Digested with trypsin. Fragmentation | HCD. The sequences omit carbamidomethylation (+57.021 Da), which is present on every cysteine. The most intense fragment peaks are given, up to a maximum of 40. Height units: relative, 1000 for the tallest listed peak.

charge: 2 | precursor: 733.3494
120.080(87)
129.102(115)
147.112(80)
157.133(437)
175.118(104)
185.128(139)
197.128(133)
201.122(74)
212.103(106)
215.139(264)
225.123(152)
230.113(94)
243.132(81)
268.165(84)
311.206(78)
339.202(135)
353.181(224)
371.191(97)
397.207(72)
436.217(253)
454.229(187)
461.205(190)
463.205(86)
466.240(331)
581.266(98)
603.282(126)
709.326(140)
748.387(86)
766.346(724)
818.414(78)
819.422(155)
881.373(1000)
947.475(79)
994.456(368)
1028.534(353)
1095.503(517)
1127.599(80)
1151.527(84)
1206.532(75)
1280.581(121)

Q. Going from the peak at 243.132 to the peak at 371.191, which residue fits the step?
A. The separation is 128.059, consistent with glutamine (Q) at residue mass 128.059.

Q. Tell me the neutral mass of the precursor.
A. 1464.684 Da, obtained as 2 × (m/z − 1.00728).

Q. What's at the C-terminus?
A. Arginine, R.

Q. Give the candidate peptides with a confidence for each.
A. ELQTLDGGADSGFR
Confidence: 99%

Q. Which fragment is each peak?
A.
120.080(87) imm(F)
129.102(115) ?
147.112(80) ?
157.133(437) ?
175.118(104) y1
185.128(139) ?
197.128(133) ?
201.122(74) ?
212.103(106) QT-H2O internal
215.139(264) a2
225.123(152) b2-H2O
230.113(94) QT internal
243.132(81) b2
268.165(84) ?
311.206(78) ?
339.202(135) ?
353.181(224) b3-H2O
371.191(97) b3
397.207(72) ?
436.217(253) ?
454.229(187) b4-H2O
461.205(190) ?
463.205(86) ?
466.240(331) y4
581.266(98) y5
603.282(126) y12-H2O(2+)
709.326(140) y7
748.387(86) ?
766.346(724) y8
818.414(78) ?
819.422(155) ?
881.373(1000) y9
947.475(79) ?
994.456(368) y10
1028.534(353) ?
1095.503(517) y11
1127.599(80) ?
1151.527(84) ?
1206.532(75) y12-NH3
1280.581(121) ?

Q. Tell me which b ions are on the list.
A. b2 and b3.

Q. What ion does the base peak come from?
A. Ion: y9. m/z: 881.373. Corresponds to the last 9 residues (DGGADSGFR), charge 1+.

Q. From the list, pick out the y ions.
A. y1, y4, y5, y7, y8, y9, y10 and y11.

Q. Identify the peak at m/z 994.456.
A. The peak at m/z 994.456 comes from y10, that is, the last 10 residues (LDGGADSGFR), charge 1+.